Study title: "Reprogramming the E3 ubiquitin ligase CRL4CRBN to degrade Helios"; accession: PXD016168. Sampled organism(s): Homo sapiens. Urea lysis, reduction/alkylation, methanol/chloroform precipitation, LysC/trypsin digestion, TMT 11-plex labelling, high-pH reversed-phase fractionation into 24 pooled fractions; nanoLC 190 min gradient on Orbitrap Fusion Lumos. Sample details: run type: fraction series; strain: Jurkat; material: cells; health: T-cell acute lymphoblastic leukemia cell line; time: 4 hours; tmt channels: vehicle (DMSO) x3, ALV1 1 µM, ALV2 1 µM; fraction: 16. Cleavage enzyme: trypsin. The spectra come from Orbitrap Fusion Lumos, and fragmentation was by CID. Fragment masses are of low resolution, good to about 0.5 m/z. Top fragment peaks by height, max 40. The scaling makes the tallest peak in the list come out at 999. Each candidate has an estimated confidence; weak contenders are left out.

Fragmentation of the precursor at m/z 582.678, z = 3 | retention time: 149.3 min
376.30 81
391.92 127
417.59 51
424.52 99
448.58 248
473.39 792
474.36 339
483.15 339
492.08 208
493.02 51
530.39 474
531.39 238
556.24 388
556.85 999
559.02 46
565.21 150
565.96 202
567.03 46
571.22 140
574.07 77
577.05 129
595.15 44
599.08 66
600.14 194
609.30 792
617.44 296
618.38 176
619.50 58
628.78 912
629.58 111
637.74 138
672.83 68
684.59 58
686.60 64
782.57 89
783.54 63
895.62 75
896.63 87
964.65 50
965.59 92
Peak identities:
376.30 y1
391.92 b5++
448.58 b6++
473.39 y2
474.36 y2 13C
483.15 y7++
492.08 b7++
530.39 y3
556.24 b8-H2O++
565.21 b8++
577.05 p-H2O+++
600.14 b9-H2O++
609.30 b9++
617.44 y4
637.74 b10++
782.57 b5
895.62 b6
Peptide: [TMT6plex]-EPNLVISFSGPK[TMT6plex] (confidence 99%)
Modified residues: a TMT 6/10/11-plex tag on the N-terminus and a TMT 6/10/11-plex tag on K12
Theoretical neutral mass: 1745.0129 Da
Cleavages seen: 7 of 11
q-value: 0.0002
From protein: Autophagy-related protein 2 homolog B (ATG2B, Q96BY7)